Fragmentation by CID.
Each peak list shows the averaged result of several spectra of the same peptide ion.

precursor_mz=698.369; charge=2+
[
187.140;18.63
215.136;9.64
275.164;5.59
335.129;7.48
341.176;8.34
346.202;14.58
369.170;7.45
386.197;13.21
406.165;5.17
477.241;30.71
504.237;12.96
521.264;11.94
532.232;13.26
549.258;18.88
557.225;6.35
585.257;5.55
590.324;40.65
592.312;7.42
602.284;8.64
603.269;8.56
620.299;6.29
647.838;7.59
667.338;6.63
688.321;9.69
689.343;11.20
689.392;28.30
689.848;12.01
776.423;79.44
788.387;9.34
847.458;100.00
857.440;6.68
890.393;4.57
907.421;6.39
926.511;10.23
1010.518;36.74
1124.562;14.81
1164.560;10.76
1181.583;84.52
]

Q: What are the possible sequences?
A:
1) TIGNYASVLMAQK (prob. 0.99)

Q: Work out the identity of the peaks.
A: 187.140 [a2], 215.136 [b2], 275.164 [y2], 335.129 [internal-GNY], 346.202 [y3], 369.170 [b4-NH3], 386.197 [b4], 406.165 [internal-GNYA], 477.241 [y4], 521.264 [a5], 532.232 [b5-NH3], 549.258 [b5], 590.324 [y5], 602.284 [b6-H2O], 603.269 [b6-NH3], 620.299 [b6], 647.838 [y12^2], 689.392 [y6], 689.848 [prec-NH3^2], 776.423 [y7], 788.387 [b8-H2O], 847.458 [y8], 1010.518 [y9], 1124.562 [y10], 1164.560 [y11-NH3], 1181.583 [y11]

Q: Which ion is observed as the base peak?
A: Ion: y8. m/z: 847.458. Corresponds to the last 8 residues (ASVLMAQK), charge 1+.

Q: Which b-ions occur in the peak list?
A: b2, b4, b5 and b6.